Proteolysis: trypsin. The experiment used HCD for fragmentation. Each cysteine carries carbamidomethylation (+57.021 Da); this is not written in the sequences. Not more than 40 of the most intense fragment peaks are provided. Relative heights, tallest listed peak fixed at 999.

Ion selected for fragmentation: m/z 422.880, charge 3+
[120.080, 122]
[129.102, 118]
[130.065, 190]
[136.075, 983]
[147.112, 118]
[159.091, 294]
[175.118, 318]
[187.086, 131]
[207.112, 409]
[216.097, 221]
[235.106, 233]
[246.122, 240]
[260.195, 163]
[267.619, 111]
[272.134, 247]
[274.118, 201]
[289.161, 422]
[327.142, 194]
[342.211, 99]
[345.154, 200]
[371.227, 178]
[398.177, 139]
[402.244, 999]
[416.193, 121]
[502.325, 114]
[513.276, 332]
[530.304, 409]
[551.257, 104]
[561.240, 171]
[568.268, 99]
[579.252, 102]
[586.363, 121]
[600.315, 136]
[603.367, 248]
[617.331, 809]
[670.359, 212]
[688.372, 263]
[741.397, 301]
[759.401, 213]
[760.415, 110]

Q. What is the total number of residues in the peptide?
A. Peptide length = 11 residues.

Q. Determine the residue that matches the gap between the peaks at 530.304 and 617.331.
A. The separation is 87.027, consistent with serine (S) at residue mass 87.032.

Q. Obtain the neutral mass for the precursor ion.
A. The calculation (m/z − 1.00728) × 3 returns 1265.618 Da.

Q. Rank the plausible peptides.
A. YASWAASQINR 90%

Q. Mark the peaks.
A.
y1 175.118
y2 289.161
y3 402.244
y4 530.304
y5 617.331
y6 688.372
y7 759.401
b2 235.106
b5 579.252
y2-NH3 272.134
y4-NH3 513.276
y5-NH3 600.315
y6-H2O 670.359
y7-H2O 741.397
b5-H2O 561.240
a2 207.112
a5 551.257
int(SQ) 216.097
int(SW-CO) 246.122
int(SW) 274.118
int(ASW-H2O) 327.142
int(ASW) 345.154
int(ASWA) 416.193
imm Y 136.075
imm W 159.091

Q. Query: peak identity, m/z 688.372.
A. m/z 688.372 = y6; the last 6 residues (ASQINR), charge 1+.

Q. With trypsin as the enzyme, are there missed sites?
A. No, none.